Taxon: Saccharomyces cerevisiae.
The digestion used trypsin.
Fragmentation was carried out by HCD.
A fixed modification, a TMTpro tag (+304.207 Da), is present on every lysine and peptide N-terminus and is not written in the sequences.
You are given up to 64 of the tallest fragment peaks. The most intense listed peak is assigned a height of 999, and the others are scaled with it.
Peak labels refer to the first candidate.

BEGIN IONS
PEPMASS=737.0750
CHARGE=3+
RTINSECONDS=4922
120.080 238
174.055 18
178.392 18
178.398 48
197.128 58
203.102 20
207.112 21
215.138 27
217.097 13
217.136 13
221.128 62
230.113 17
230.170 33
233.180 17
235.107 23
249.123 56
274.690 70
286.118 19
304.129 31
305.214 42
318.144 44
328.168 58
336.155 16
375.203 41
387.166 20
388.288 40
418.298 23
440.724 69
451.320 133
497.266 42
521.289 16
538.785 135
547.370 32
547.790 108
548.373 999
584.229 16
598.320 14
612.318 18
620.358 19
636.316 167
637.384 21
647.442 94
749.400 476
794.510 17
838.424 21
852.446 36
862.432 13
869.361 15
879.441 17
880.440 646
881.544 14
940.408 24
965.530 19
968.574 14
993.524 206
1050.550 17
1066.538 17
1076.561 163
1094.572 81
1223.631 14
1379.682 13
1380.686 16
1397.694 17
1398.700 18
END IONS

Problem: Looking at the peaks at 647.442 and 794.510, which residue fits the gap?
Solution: The step is 147.068; phenylalanine (F) has residue mass 147.068 and matches it.

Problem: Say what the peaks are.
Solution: {"y1 +K": 451.320, "y2 +P": 548.373, "y2 2+": 274.690, "y3 +V": 647.442, "y4 +F": 794.510, "y5 +S": 881.544, "y6 +S": 968.574, "b2 +SE": 521.289, "b3 +D": 636.316, "b4 +L": 749.400, "b5 +M": 880.440, "b6 +I": 993.524, "b7 +T": 1094.572, "b5-H2O": 862.432, "b7-H2O": 1076.561, "b8-H2O": 1223.631, "b10-H2O": 1397.694, "a5": 852.446, "a6": 965.530, "int VP": 197.128, "int FS-CO": 207.112, "int IT": 215.138, "int FS-H2O": 217.097, "int TF-CO": 221.128, "int FS": 235.107, "int TF": 249.123, "int TFS-H2O": 318.144, "int TFS": 336.155, "imm. F": 120.080, "tag ion": 305.214, "b10-H2O 13C": 1398.700}

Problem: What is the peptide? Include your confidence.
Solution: SEDLMITFSSFVPK
Match confidence: 99%
Close rivals: n/a